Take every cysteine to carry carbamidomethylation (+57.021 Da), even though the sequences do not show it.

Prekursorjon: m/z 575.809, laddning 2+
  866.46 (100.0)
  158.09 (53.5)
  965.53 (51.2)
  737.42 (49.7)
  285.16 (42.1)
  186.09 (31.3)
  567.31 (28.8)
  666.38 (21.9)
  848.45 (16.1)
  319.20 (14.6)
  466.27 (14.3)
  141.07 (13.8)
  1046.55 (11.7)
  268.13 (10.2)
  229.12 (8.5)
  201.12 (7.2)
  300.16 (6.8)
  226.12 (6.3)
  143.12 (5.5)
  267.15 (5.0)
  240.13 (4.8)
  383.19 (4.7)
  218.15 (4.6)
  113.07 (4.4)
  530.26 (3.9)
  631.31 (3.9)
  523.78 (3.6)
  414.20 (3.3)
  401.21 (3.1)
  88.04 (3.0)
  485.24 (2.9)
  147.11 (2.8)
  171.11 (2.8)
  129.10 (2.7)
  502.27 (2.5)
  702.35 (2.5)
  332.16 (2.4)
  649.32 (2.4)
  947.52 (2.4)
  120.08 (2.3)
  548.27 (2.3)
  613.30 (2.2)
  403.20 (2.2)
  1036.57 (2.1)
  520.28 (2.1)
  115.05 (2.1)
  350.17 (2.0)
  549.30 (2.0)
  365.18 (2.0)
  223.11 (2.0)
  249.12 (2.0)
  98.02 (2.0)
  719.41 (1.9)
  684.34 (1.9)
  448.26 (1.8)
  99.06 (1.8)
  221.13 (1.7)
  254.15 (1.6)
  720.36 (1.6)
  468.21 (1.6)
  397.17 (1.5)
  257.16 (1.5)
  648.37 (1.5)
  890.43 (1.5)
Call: NAVEAVTFTAK (prob. 99%)
Mods: none | Calculated mass: 1149.6030 Da | Protein: PDZ domain-containing protein (KIW84_075429, A0A9D4VWN6) | Observed mass: 1149.603 Da | Residues the ladder does not order: none
Assigned peaks: 120.08 is F immonium; 129.10 is y1-H2O; 143.12 is int AV-CO; 147.11 is y1; 158.09 is a2; 171.11 is int AV; 186.09 is b2; 201.12 is y2-NH3; 218.15 is y2; 221.13 is int TF-CO; 229.12 is int VE; 249.12 is int TF; 257.16 is a3; 267.15 is b3-H2O; 268.13 is b3-NH3; 285.16 is b3; 300.16 is int AVE; 319.20 is y3; 332.16 is int TFT-H2O; 350.17 is int TFT; 397.17 is b4-NH3; 414.20 is b4; 448.26 is y4-H2O; 466.27 is y4; 468.21 is b5-NH3; 485.24 is b5; 549.30 is y5-H2O; 567.31 is y5; 648.37 is y6-H2O; 666.38 is y6; 719.41 is y7-H2O; 737.42 is y7; 848.45 is y8-H2O; 866.46 is y8; 947.52 is y9-H2O; 965.53 is y9; 1036.57 is y10

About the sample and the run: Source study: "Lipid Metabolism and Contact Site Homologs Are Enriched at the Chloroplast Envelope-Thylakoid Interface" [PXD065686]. Organism of origin: Lathyrus oleraceus. The sample: material: chloroplast membrane fraction; extract: sucrose gradient membrane fraction, in-gel tryptic digest. Proteolysis: trypsin. Data were collected on Orbitrap Eclipse.